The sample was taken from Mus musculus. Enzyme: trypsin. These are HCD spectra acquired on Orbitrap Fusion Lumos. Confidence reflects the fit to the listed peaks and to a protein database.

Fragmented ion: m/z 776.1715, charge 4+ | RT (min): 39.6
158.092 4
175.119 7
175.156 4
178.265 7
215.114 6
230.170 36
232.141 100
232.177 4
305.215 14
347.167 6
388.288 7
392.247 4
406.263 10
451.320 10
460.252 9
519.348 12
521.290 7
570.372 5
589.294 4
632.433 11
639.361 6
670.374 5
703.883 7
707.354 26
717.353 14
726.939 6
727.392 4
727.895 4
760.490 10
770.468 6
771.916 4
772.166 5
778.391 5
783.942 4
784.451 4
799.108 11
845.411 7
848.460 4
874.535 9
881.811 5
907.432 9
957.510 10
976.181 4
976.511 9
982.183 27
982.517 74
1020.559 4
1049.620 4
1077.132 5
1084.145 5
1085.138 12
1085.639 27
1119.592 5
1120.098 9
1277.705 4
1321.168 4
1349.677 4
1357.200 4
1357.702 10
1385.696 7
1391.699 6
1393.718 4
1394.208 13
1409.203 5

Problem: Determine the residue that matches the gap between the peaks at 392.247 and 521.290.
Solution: The spacing comes out at 129.043. That corresponds to glutamate (E), residue mass 129.043.

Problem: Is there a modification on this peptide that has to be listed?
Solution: Yes, the peptide carries a TMTpro tag on the N-terminus, a TMTpro tag on K7 and a TMTpro tag on K12.

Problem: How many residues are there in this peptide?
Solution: 20 amino acid residues.

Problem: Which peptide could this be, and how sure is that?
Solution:
1. [+304.2071]-SEADAEK[+304.2071]NLEEK[+304.2071]QGAEIDGR | confident

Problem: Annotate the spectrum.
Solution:
175.119	y1
232.141	y2
347.167	y3
460.252	y4
589.294	y5
717.353	y7
845.411	y8
1277.705	y9
639.361	y9²⁺
703.883	y10²⁺
799.108	y16³⁺
392.247	b1
521.290	b2
707.354	b4
778.391	b5
907.432	b6
670.374	b7²⁺
727.392	b8²⁺
783.942	b9²⁺
848.460	b10²⁺
957.510	b18³⁺
976.511	b19³⁺
158.092	y1-NH3
215.114	y2-NH3
771.916	parent-NH3⁴⁺
305.215	cleaved tag
727.895	b8²⁺ M+1
772.166	parent-NH3⁴⁺ M+1
784.451	b9²⁺ M+1

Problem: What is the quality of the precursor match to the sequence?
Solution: The mass error is +3.6 ppm, as the calculated m/z is 776.1687.

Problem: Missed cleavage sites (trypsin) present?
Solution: The missed-cleavage count is 2, with no cut after K7 and K12.

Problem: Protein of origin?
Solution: Nucleolin (Ncl, P09405), residues 440 to 459.